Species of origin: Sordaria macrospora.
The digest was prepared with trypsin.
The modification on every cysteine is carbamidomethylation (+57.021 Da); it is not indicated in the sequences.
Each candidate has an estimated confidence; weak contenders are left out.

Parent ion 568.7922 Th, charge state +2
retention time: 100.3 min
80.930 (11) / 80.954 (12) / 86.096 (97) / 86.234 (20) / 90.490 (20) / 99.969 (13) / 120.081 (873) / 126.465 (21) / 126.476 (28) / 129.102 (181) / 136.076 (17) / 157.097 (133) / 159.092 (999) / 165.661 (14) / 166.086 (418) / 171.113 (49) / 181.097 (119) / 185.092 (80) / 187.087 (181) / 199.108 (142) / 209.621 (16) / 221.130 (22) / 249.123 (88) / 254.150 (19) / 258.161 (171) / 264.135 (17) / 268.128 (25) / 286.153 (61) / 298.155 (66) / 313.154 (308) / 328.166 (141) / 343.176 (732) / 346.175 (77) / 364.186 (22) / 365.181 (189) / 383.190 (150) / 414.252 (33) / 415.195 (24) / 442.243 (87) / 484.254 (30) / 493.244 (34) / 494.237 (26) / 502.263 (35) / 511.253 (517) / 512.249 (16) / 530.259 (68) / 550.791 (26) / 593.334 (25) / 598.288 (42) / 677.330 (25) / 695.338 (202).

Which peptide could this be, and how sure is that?
GVWVPSPTFF [99%]

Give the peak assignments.
imm(W)	159.092
imm(F)	120.081
b3	343.176
y4	511.253
y1	166.086
y2	313.154
y6	695.338
a2	129.102
internal VW-CO	258.161
internal PSPT	383.190
internal PT	199.108
internal PTF-H2O	328.166
b2	157.097
internal PT-H2O	181.097
internal TF	249.123
b4	442.243
internal PS	185.092
internal PTF	346.175
internal PSPTF	530.259
internal VW	286.153
internal PT-CO	171.113
y5	598.288
y4-H2O	493.244
a4	414.252
y6-H2O	677.330
internal TF-CO	221.130